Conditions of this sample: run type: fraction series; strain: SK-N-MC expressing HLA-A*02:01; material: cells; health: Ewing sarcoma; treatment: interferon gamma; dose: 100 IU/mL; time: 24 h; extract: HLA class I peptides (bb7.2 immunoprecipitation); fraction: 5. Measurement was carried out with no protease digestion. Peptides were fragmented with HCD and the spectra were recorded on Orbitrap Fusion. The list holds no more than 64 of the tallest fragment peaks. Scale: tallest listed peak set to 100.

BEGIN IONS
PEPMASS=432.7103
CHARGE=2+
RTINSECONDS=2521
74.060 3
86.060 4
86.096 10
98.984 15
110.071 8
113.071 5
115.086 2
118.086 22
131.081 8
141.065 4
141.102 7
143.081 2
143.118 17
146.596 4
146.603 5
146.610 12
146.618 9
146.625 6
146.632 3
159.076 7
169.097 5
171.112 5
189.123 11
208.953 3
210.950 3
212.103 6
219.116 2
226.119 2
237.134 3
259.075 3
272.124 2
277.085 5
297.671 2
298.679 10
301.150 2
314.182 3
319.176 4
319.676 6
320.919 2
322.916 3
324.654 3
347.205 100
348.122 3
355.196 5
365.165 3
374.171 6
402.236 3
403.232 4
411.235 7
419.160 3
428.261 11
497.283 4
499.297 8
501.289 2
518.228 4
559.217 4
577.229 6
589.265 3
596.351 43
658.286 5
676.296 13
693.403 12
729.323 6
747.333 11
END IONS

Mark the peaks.
118.086 (y1); 189.123 (y2); 159.076 (b2); 301.150 (b4); 577.229 (b6); 676.296 (b7); 747.333 (b8); 171.112 (y2-18); 141.065 (b2-18); 212.103 (b3-18); 559.217 (b6-18); 658.286 (b7-18); 729.323 (b8-18); 131.081 (a2); 272.124 (AAE internal); 348.122 (AEM[+15.9949] internal); 419.160 (AAEM[+15.9949] internal); 74.060 (immonium T)

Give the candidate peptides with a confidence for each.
{"GTAAEM[+15.9949]VAV": 0.99}

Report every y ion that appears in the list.
y1 and y2.

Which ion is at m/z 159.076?
m/z 159.076 is labelled b2, which refers to the first 2 residues (GT), charge 1+.